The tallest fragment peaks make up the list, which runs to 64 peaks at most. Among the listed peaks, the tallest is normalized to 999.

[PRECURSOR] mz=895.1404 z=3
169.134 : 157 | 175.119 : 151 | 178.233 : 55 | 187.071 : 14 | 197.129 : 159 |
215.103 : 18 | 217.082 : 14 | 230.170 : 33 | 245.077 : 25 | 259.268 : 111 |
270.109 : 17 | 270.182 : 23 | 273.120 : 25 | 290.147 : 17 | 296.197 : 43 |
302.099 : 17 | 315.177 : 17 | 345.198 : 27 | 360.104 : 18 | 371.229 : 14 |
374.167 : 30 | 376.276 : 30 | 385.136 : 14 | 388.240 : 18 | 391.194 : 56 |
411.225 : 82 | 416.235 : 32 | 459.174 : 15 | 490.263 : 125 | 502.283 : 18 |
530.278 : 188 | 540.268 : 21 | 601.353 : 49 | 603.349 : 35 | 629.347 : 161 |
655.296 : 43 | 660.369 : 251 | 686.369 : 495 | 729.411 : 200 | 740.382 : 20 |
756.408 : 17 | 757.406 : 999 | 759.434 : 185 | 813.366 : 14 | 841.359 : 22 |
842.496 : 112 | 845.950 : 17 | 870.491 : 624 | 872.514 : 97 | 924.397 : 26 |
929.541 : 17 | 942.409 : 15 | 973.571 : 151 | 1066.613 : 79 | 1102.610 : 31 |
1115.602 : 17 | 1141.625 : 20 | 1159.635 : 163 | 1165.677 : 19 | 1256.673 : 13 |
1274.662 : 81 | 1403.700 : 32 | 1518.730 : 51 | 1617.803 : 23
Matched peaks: 169.134 [int. PV-CO] | 175.119 [y1] | 187.071 [int. GE] | 197.129 [int. PV] | 215.103 [int. VD] | 217.082 [int. TD] | 230.170 [tag ion] | 245.077 [int. DE] | 270.182 [int. LVG] | 273.120 [y2-NH3] | 290.147 [y2] | 296.197 [int. PVV] | 302.099 [int. EDG] | 345.198 [b1] | 360.104 [int. DED] | 371.229 [int. TLVG] | 374.167 [y3-NH3] | 388.240 [a2] | 391.194 [y3] | 411.225 [int. PVVD] | 416.235 [b2] | 459.174 [int. VDED] | 490.263 [y4] | 502.283 [a3] | 530.278 [b3] | 540.268 [int. PVVDE] | 601.353 [a4] | 603.349 [y5] | 629.347 [b4] | 655.296 [int. PVVDED] | 660.369 [y6] | 686.369 [b5] | 729.411 [a6] | 740.382 [b6-NH3] | 757.406 [b6] | 759.434 [y7] | 842.496 [a7] | 870.491 [b7] | 872.514 [y8] | 973.571 [y9] | 1066.613 [b9] | 1102.610 [y10] | 1141.625 [y11-H2O] | 1159.635 [y11] | 1165.677 [b10] | 1274.662 [y12] | 1403.700 [y13] | 1518.730 [y14] | 1617.803 [y15]
Candidate: [+229.1629]-DANVGAIPVVDEDGETLVGIVTDR (prob. 0.99)
Modified residues: a TMT 6/10/11-plex tag on the N-terminus
Chemical formula: C112[13C]4H192N29[15N]O42
Calculated mass: 2682.3915 Da
Intensity explained: 93%
Bonds covered: 22 of 23
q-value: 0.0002
Protein's organism: Bacillus subtilis
Order taken from the database: P8-V9

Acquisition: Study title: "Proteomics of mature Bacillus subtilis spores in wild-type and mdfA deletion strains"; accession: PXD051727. The sample was obtained from Bacillus subtilis PY79. The digesting enzyme was trypsin. Analysis was carried out on Orbitrap Fusion.